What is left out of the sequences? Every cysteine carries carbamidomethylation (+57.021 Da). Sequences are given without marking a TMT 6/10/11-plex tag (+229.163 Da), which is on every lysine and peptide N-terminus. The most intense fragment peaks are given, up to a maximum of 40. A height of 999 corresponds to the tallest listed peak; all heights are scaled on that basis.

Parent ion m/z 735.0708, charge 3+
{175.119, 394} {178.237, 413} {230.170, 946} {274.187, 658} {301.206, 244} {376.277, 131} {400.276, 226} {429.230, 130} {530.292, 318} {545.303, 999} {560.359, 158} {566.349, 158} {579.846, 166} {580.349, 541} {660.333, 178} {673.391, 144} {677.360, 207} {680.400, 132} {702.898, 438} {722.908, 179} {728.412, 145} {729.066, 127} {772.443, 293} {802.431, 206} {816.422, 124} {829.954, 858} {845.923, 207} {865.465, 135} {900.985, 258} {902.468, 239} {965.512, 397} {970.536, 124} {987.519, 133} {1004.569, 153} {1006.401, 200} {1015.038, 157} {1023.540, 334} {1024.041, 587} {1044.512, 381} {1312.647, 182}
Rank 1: AVLCEKPMGVN[Deamidated]AAEVR, probability 99%
Mods: deamidation on N11 | Theoretical neutral mass: 2202.1906 Da | Explained intensity: 66% | Bonds covered: 14 of 15 | Protein match: Trans-1,2-dihydrobenzene-1,2-diol dehydrogenase (BAX, A0ABI7Y9R1) | Organism: Felis catus | Observed mass: 2202.191 Da
Fragment matches:
- 175.119: y1
- 230.170: intact tag
- 274.187: y2
- 301.206: b1
- 400.276: b2
- 545.303: y5
- 580.349: b6^2
- 660.333: y6
- 673.391: b4
- 722.908: b9^2
- 729.066: p-H2O^3
- 772.443: b10^2
- 802.431: b5
- 816.422: y8
- 829.954: b11^2
- 845.923: y13^2
- 865.465: b12^2
- 900.985: b13^2
- 902.468: y14^2
- 965.512: b14^2
- 1015.038: b15^2
- 1044.512: y10

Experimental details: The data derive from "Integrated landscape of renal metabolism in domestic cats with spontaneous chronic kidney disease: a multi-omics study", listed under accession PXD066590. Organism: Felis catus. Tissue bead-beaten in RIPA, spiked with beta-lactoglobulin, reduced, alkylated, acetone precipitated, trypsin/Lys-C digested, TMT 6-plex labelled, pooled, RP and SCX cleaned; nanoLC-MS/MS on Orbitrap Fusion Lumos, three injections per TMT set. The sample: material: kidney medulla. Digestion protease: trypsin. Instrument | Orbitrap Fusion Lumos.